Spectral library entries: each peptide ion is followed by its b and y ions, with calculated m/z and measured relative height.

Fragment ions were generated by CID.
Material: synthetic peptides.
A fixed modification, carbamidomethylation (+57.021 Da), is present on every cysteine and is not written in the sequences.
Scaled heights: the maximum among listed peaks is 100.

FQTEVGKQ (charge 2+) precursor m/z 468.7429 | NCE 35
147.08	7	y1
275.17	4	y2
276.13	54	b2
332.19	20	y3
377.18	7	b3
395.71	5	b7^2
431.26	16	y4
506.22	7	b4
560.30	13	y5
605.29	11	b5
661.35	100	y6
662.31	31	b6
789.41	2	y7
790.41	16	b7

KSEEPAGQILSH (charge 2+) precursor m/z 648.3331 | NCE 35
216.13	2	b2
243.11	17	y2
345.18	4	b3
350.17	2	b7^2
356.19	13	y3
363.20	2	y7^2
411.73	6	y8^2
414.20	2	b8^2
469.28	11	y4
470.74	4	b9^2
474.22	20	b4
476.25	7	y9^2
527.28	7	b10^2
540.77	7	y10^2
570.80	6	b11^2
571.27	18	b5
584.29	20	y11^2
597.34	11	y5
642.31	3	b6
654.36	7	y6
699.33	8	b7
725.39	21	y7
822.45	100	y8
827.39	17	b8
940.47	24	b9
951.49	11	y9
1053.56	51	b10
1080.53	10	y10
1140.59	42	b11
1167.56	32	y11

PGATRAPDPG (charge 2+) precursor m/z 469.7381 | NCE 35
155.08	3	b2
173.09	51	y2
226.12	2	b3
383.70	65	b8^2
385.17	3	y4
432.22	5	b9^2
456.21	4	y5
483.27	3	b5
554.30	5	b6
612.31	2	y6
651.36	1	b7
713.36	3	y7
766.38	100	b8
784.39	5	y8
841.42	7	y9

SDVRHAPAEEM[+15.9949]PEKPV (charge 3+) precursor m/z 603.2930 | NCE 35
215.14	26	y2
285.17	4	y5^2
298.15	3	b5^2
333.67	6	b6^2
343.23	5	y3
358.69	4	y6^2
382.20	6	b7^2
417.71	9	b8^2
423.21	2	y7^2
458.24	5	b4
472.28	2	y4
482.24	20	b9^2
487.73	2	y8^2
523.25	3	y9^2
546.76	31	b10^2
569.33	39	y5
571.77	50	y10^2
595.29	17	b5
620.27	49	b11^2
666.33	38	b6
668.80	4	b12^2
716.36	9	y6
733.32	29	b13^2
753.87	2	y13^2
763.38	1	b7
797.37	100	b14^2
803.41	2	y14^2
834.42	4	b8
845.41	7	y7
963.46	6	b9
974.45	3	y8
1045.49	2	y9
1092.51	3	b10
1142.54	4	y10
1239.54	8	b11

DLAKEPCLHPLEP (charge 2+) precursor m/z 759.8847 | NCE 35
245.11	1	y2
428.25	2	b4
433.22	1	y7^2
455.25	6	y4
532.76	3	b9^2
557.29	8	b5
581.29	3	b10^2
592.31	2	y5
610.31	3	y10^2
637.83	11	b11^2
645.83	8	y11^2
654.35	2	b6
702.37	100	y12^2
705.39	2	y6
814.38	1	b7
865.42	2	y7
927.46	4	b8
962.48	13	y8
1064.52	18	b9
1091.52	4	y9
1161.57	2	b10
1274.66	3	b11

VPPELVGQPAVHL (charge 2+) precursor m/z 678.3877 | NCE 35
197.13	2	b2
269.16	8	y2
368.23	2	y3
423.22	3	b4
439.27	2	y4
536.32	42	y5
580.33	24	y11^2
612.84	16	b12^2
628.85	100	y12^2
635.38	30	b6
664.38	2	y6
692.40	5	b7
721.40	34	y7
820.46	40	b8
933.55	7	y9
988.55	5	b10
1062.59	3	y10
1087.61	10	b11
1159.65	61	y11

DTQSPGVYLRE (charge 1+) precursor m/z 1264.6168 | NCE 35
833.45	7	y7
920.48	3	y8
1048.54	2	y9
1117.56	8	b10
1149.59	100	y10

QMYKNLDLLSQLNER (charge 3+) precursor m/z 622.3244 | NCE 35
260.11	1	b2
304.16	6	y2
330.18	3	y5^2
373.69	18	y6^2
418.20	47	y3
423.17	2	b3
430.24	14	y7^2
447.21	3	b7^2
486.78	6	y8^2
503.75	32	b8^2
531.29	53	y4
544.29	3	y9^2
551.26	44	b4
560.30	34	b9^2
600.83	2	y10^2
603.81	58	b10^2
659.35	53	y5
667.84	14	b11^2
721.90	2	y12^2
724.38	37	b12^2
746.38	100	y6
781.41	10	b13^2
803.43	13	y13^2
845.93	2	b14^2
859.46	17	y7
893.42	4	b7
972.55	6	y8
1006.50	11	b8
1087.57	1	y9
1119.59	7	b9

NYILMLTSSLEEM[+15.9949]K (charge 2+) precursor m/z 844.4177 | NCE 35
278.11	5	b2
294.15	7	y2
391.20	23	b3
423.19	12	y3
470.72	3	y8^2
504.28	15	b4
527.26	1	y9^2
552.23	37	y4
592.78	2	y10^2
635.32	20	b5
649.32	4	y11^2
665.32	17	y5
705.86	12	y12^2
748.41	34	b6
752.35	100	y6
787.40	4	y13^2
839.38	4	y7
849.45	3	b7
936.49	14	b8
940.43	58	y8
1023.52	8	b9
1053.51	35	y9
1136.60	10	b10
1184.55	29	y10
1265.64	25	b11
1297.64	30	y11
1394.69	11	b12
1410.72	9	y12
1541.72	6	b13

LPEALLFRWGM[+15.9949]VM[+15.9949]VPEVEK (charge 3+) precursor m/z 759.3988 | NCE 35
276.16	3	y2
340.19	7	b3
375.22	7	y3
411.22	11	b4
470.78	6	b8^2
473.75	10	y8^2
524.31	17	b5
547.27	6	y9^2
563.82	3	b9^2
575.78	3	y10^2
592.33	4	b10^2
601.32	26	y5
637.39	25	b6
665.85	11	b11^2
668.82	17	y11^2
700.39	26	y6
715.39	28	b12^2
746.87	26	y12^2
784.46	7	b7
788.90	17	b13^2
820.40	99	y13^2
838.44	15	b14^2
847.42	17	y7
876.94	100	y14^2
933.49	39	y15^2
940.56	11	b8
946.49	10	y8
951.49	7	b16^2
969.00	47	y16^2
1001.02	3	b17^2
1033.53	58	y17^2
1065.54	7	b18^2
1082.05	15	y18^2
1093.53	3	y9
1126.64	3	b9
1150.55	3	y10
1183.66	4	b10
1330.70	1	b11
1336.63	3	y11

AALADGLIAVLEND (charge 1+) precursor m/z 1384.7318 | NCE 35
490.21	3	y4
589.28	2	y5
612.34	7	b7
660.32	19	y6
725.42	40	b8
773.40	14	y7
796.46	25	b9
886.49	6	y8
895.52	96	b10
943.51	26	y9
1008.61	71	b11
1058.54	53	y10
1129.57	54	y11
1137.65	96	b12
1242.66	44	y12
1251.69	100	b13
1313.69	4	y13

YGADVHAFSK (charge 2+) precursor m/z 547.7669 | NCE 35
221.09	33	b2
234.14	15	y2
292.13	14	b3
295.16	2	y5^2
344.69	13	y6^2
381.21	29	y3
402.21	13	y7^2
407.16	37	b4
437.72	77	y8^2
452.25	52	y4
466.24	100	y9^2
506.22	16	b5
589.31	87	y5
643.28	34	b6
688.38	59	y6
714.32	26	b7
803.40	58	y7
861.39	33	b8
874.44	35	y8
931.46	40	y9
948.42	18	b9

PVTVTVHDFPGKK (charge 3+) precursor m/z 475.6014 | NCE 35
147.11	3	y1
197.13	12	b2
298.18	3	b3
367.71	5	b7^2
397.24	2	b4
414.72	15	y7^2
425.23	7	b8^2
429.28	8	y4
464.26	15	y8^2
498.29	3	b5
514.78	14	y9^2
547.29	1	b10^2
564.31	11	y10^2
575.80	3	b11^2
576.35	13	y5
597.36	3	b6
614.84	100	y11^2
639.85	18	b12^2
664.37	28	y12^2
691.38	11	y6
828.44	5	y7
849.45	1	b8
927.50	1	y8
996.51	4	b9
1028.55	2	y9
1150.59	1	b11

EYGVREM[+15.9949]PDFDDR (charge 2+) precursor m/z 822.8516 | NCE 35
290.15	100	y2
350.13	47	b3
552.24	94	y4
676.80	12	y11^2
734.35	18	b6
758.33	65	y12^2
764.32	24	y6
881.38	12	b7
911.36	12	y7
1093.46	71	b9
1355.56	94	b11
1470.58	29	b12